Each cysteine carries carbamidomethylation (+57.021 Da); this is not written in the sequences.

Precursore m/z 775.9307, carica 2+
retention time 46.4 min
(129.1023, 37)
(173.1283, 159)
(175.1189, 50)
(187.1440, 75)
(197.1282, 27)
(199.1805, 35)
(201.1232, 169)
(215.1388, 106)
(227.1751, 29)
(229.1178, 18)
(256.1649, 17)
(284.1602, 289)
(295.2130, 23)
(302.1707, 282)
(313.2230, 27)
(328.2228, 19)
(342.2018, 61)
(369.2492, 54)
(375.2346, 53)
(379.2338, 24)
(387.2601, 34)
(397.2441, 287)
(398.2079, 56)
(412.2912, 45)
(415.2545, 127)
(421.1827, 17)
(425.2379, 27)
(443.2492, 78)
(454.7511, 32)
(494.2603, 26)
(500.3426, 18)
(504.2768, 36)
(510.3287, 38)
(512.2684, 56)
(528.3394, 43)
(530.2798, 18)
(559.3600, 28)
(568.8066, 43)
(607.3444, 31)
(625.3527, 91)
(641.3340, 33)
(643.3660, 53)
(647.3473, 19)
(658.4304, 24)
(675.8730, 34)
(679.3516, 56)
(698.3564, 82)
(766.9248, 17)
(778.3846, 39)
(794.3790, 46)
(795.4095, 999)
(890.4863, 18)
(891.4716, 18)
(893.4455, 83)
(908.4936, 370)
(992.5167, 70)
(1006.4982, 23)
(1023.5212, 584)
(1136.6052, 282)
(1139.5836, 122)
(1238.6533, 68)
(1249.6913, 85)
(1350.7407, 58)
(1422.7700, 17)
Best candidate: SLTLIDLPGHESLR [near certain, 99%]
Mods: none
Chemical formula: C68H115N19O22
Monoisotopic mass: 1549.8464 Da
Precursor mass error: +0.3 ppm
Explained intensity: 85%
Protein: Signal recognition particle receptor subunit beta (SRPRB, Q9Y5M8)
Protein positions: 112-125
Taxon: Homo sapiens
Measured neutral mass: 1549.847 Da
Order not fixed by the main ion series: S1-L2, S12-L13
Peak annotations: {"a2": 173.1283, "y1": 175.1189, "int LT-CO": 187.1440, "int LT-H2O": 197.1282, "int LI-CO": 199.1805, "b2": 201.1232, "int LT": 215.1388, "int LI": 227.1751, "int ID": 229.1178, "b3-H2O": 284.1602, "b3": 302.1707, "int LTL": 328.2228, "int LID": 342.2018, "y3": 375.2346, "a4": 387.2601, "b4-H2O": 397.2441, "y7(2+)": 398.2079, "b4": 415.2545, "int PGHE": 421.1827, "int TLID": 443.2492, "y8(2+)": 454.7511, "a5": 500.3426, "y4": 504.2768, "b5-H2O": 510.3287, "y9(2+)": 512.2684, "b5": 528.3394, "y10(2+)": 568.8066, "y11(2+)": 625.3527, "y5": 641.3340, "b6": 643.3660, "y12(2+)": 675.8730, "y6": 698.3564, "precursor-H2O(2+)": 766.9248, "y7-NH3": 778.3846, "y7": 795.4095, "y8-H2O": 890.4863, "y8-NH3": 891.4716, "y8": 908.4936, "y9-NH3": 1006.4982, "y9": 1023.5212, "y10": 1136.6052, "y11": 1249.6913, "y12": 1350.7407}

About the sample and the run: Sample source (organism): Homo sapiens. Fragmentation | HCD.